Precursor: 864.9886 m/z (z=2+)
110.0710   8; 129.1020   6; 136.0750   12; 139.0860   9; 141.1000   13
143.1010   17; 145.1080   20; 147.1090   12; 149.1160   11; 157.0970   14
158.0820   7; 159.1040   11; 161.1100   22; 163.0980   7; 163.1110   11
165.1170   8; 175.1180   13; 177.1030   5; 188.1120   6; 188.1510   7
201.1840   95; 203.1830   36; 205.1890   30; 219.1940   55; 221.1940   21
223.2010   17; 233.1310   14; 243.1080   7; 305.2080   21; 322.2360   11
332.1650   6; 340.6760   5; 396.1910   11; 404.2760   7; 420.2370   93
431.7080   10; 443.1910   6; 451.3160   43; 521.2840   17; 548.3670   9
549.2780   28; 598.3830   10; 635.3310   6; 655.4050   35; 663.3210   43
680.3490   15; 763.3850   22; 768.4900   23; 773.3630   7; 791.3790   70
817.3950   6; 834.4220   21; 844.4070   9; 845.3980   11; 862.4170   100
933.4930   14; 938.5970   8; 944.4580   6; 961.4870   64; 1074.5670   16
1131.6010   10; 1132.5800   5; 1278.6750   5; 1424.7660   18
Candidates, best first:
#1 [+304.2054]-DENQAVLGFK[+304.2054]: 99%
Mods: an iTRAQ 8-plex tag on the N-terminus and an iTRAQ 8-plex tag on K10
Precursor error: -2.4 ppm
Matched intensity: 52%
Bond coverage: 9 of 9
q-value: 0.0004
Protein: LMBR1-like membrane protein (PHATRDRAFT_30810, B7GCP5)
Organism: Phaeodactylum tricornutum
Peak annotations:
110.0710   8 = n/a; 129.1020   6 = n/a; 136.0750   12 = n/a; 139.0860   9 = n/a; 141.1000   13 = n/a
143.1010   17 = n/a; 145.1080   20 = n/a; 147.1090   12 = n/a; 149.1160   11 = n/a; 157.0970   14 = n/a
158.0820   7 = n/a; 159.1040   11 = n/a; 161.1100   22 = n/a; 163.0980   7 = n/a; 163.1110   11 = n/a
165.1170   8 = n/a; 175.1180   13 = n/a; 177.1030   5 = n/a; 188.1120   6 = n/a; 188.1510   7 = n/a
201.1840   95 = n/a; 203.1830   36 = n/a; 205.1890   30 = n/a; 219.1940   55 = n/a; 221.1940   21 = n/a
223.2010   17 = n/a; 233.1310   14 = n/a; 243.1080   7 = int NQ; 305.2080   21 = n/a; 322.2360   11 = n/a
332.1650   6 = n/a; 340.6760   5 = n/a; 396.1910   11 = n/a; 404.2760   7 = n/a; 420.2370   93 = b_1
431.7080   10 = n/a; 443.1910   6 = n/a; 451.3160   43 = y_1; 521.2840   17 = a_2; 548.3670   9 = n/a
549.2780   28 = b_2; 598.3830   10 = y_2; 635.3310   6 = a_3; 655.4050   35 = y_3; 663.3210   43 = b_3
680.3490   15 = n/a; 763.3850   22 = a_4; 768.4900   23 = y_4; 773.3630   7 = b_4-H2O; 791.3790   70 = b_4
817.3950   6 = n/a; 834.4220   21 = a_5; 844.4070   9 = b_5-H2O; 845.3980   11 = b_5-NH3; 862.4170   100 = b_5
933.4930   14 = a_6; 938.5970   8 = y_6; 944.4580   6 = b_6-NH3; 961.4870   64 = b_6; 1074.5670   16 = b_7
1131.6010   10 = b_8; 1132.5800   5 = n/a; 1278.6750   5 = n/a; 1424.7660   18 = n/a

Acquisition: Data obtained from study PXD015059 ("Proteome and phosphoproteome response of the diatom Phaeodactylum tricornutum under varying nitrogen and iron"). In terms of species, the sample is from Phaeodactylum tricornutum. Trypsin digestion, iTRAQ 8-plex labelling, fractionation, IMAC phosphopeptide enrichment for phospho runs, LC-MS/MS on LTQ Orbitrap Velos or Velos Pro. Experimental condition: material: cells. Protease used: trypsin. MS instrument: LTQ Orbitrap Velos.